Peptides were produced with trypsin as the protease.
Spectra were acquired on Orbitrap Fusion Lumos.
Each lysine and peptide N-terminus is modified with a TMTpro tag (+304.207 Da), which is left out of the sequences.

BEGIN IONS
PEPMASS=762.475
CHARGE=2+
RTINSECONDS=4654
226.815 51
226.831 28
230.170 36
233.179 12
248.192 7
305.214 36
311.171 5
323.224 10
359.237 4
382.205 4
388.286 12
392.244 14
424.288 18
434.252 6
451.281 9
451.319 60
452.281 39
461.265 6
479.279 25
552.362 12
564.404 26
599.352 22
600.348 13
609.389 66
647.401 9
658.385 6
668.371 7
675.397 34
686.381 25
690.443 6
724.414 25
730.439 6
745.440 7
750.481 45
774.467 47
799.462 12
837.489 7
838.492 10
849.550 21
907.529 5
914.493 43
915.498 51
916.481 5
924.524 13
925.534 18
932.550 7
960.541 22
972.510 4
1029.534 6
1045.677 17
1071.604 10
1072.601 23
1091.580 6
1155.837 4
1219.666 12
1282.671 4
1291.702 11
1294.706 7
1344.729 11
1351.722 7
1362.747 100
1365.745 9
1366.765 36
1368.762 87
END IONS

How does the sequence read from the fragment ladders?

Precursor: m/z 762.475; charge: 2+; neutral mass: 1522.935 Da.

Stepping through the y ions from the C-terminus, beginning from water plus a proton (19.018):
y1 451.319: +432.301 = K(+304.21)
y2 564.404: +113.085 = L/I
y3 750.481: +186.077 = W
y4 849.550: +99.069 = V
y6 1045.677: +196.127 = a gap, perhaps P + V
Mass difference, last y ion to MH+: 478.27 = a gap, perhaps A + C, or S + S, after taking off the terminal +304.21

The b-ion series, read from the N-terminus, with a start of 1.007 (one proton):
b1 392.244: +391.237 = S with the terminal +304.21
b2 479.279: +87.035 = S
b4 675.397: +196.118 = a gap, perhaps P + V
b5 774.467: +99.070 = V
b6 960.541: +186.074 = W
Delta (MH+ - H2O - last b): 545.39 = a gap, perhaps K(+304.21) + L/I

That gives SS<196.118>VWLK; these steps do not settle the rest. L stands for leucine or isoleucine, which have the same mass.

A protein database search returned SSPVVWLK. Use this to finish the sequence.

196.118 Da is PV, whose residues add up to 196.121.
Its calculated mass is 1522.937 Da, and the precursor gives 1522.935.

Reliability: 99%
Assigned peaks: y1 451.319, b5 774.467, y3 750.481, whole tag 305.214, b4 675.397, y2 564.404, b2 479.279, b6 960.541, y4 849.550, y6 1045.677, b1 392.244, a4 647.401, a2 451.281, a6 932.550, b2-H2O 461.265